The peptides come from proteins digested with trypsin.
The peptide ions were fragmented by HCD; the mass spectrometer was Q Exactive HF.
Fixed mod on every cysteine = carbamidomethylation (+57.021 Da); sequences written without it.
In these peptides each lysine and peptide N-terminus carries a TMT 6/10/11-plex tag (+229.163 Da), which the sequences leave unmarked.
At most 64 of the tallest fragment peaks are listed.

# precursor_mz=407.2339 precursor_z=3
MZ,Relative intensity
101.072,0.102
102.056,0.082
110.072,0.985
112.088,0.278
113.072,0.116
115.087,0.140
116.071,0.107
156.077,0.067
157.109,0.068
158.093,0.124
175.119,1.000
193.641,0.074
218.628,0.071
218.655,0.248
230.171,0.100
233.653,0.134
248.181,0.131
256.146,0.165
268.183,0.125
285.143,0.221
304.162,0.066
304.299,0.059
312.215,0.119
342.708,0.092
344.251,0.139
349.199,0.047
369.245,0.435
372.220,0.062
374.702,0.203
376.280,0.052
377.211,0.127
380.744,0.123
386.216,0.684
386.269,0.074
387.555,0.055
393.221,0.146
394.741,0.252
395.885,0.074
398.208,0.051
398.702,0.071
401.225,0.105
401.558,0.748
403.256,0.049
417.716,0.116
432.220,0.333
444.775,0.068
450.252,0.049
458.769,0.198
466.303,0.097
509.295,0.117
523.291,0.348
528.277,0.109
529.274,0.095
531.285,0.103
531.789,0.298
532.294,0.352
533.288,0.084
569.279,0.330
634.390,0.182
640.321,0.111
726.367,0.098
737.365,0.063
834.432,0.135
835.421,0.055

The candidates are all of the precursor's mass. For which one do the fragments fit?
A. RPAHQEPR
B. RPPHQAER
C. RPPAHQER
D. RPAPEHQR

Option C, RPPAHQER.

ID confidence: 0.99
Identified fragments:
m/z 101.072: imm Q
m/z 102.056: imm E
m/z 110.072: imm H
m/z 112.088: imm R-NH3
m/z 157.109: y1-H2O
m/z 158.093: y1-NH3
m/z 175.119: y1
m/z 193.641: b1^2
m/z 230.171: whole tag
m/z 233.653: b2-NH3^2
m/z 285.143: y4^2
m/z 304.162: y2
m/z 386.269: b1
m/z 394.741: b5^2
m/z 401.225: precursor-H2O^3
m/z 401.558: precursor-NH3^3
m/z 417.716: y7^2
m/z 432.220: y3
m/z 450.252: b6-NH3^2
m/z 458.769: b6^2
m/z 466.303: b2-NH3
m/z 523.291: b7^2
m/z 569.279: y4
m/z 634.390: b4-NH3
m/z 640.321: y5
m/z 737.365: y6
m/z 834.432: y7